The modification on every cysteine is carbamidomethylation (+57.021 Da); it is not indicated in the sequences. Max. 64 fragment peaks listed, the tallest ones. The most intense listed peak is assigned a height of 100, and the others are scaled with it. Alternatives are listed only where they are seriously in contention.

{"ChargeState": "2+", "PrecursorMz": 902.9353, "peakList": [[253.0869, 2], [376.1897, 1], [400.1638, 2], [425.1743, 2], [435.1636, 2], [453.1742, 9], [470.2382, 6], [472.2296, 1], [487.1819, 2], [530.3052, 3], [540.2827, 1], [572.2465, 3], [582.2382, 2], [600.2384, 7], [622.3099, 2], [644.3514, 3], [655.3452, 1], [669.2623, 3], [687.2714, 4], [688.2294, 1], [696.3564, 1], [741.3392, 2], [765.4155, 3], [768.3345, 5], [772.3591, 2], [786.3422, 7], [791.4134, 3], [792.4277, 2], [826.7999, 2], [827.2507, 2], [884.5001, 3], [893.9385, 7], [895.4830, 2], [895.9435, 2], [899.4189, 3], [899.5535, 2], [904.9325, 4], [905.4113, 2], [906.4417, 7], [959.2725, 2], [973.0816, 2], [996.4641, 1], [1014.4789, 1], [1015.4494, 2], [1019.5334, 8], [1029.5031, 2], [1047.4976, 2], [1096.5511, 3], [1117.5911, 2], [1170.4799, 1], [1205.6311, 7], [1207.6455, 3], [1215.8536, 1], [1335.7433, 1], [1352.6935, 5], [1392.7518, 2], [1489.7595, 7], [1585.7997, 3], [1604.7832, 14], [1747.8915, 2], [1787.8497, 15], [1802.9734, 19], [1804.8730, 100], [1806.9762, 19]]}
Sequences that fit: {"AEDHFSVIDFNQNIR": 0.99}
Calculated monoisotopic mass: 1803.8540 Da | Explained intensity: 64% | Cleavages seen: 10 of 14 | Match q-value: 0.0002 | Source protein: Inter-alpha-trypsin inhibitor heavy chain H2 (ITIH2, P19823) | Species: Homo sapiens | Precursor neutral mass: 1803.856 Da
Peak annotations:
- 530.31: y4
- 644.35: y5
- 791.41: y6
- 906.44: y7
- 1019.53: y8
- 1205.63: y10
- 1352.69: y11
- 1489.76: y12
- 1604.78: y13
- 453.17: b4
- 600.24: b5
- 687.27: b6
- 786.34: b7
- 899.42: b8
- 435.16: b4-H2O
- 582.24: b5-H2O
- 669.26: b6-H2O
- 768.33: b7-H2O
- 572.25: a5
- 893.94: precursor-H2O²⁺
- 1804.87: precursor
- 376.19: int. IDF
- 400.16: int. DHF
- 470.24: int. NQNI

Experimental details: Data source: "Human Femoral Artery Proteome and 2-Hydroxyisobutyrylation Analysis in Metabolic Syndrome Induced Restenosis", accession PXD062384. This sample is of Homo sapiens origin. The peptides come from proteins digested with trypsin. Acquisition was done on timsTOF Pro. These are deconvoluted peaks, so an ion of higher charge, the precursor included, can appear at its 1+ m/z.